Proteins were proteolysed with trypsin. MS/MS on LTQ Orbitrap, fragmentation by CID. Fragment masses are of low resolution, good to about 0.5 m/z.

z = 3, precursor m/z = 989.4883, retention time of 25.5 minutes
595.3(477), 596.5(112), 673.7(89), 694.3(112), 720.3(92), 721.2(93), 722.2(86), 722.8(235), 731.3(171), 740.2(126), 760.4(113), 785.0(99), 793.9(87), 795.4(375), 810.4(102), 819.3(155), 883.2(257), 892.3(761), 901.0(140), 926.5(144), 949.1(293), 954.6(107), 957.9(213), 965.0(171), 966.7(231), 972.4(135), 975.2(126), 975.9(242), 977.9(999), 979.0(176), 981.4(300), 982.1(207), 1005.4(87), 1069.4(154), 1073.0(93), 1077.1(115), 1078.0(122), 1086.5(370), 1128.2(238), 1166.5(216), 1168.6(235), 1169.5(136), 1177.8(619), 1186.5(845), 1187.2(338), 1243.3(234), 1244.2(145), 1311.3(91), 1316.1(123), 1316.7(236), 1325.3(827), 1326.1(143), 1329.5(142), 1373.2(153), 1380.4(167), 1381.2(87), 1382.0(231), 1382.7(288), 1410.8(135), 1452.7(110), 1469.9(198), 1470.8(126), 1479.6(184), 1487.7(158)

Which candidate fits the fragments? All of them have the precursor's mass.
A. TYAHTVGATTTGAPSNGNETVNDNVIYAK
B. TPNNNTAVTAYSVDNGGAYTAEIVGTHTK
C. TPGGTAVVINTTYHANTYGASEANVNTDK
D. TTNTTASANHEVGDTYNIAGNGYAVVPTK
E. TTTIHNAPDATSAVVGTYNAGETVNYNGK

Choice E (TTTIHNAPDATSAVVGTYNAGETVNYNGK).

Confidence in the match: good, 90%
Assignments: 1186.5 = b24++, 1325.3 = b26++, 1177.8 = b24-H2O++, 595.3 = y5, 795.4 = y7, 1086.5 = b22++, 981.4 = y9, 1166.5 = y11, 957.9 = b19++, 1479.6 = b15, 1487.7 = y14, 819.3 = b17++ or b8-NH3, 1329.5 = y12, 901.0 = b18++, 1410.8 = b28++, 694.3 = y6, 596.5 = y5 isotope, 1005.4 = b10-NH3, 793.9 = y15++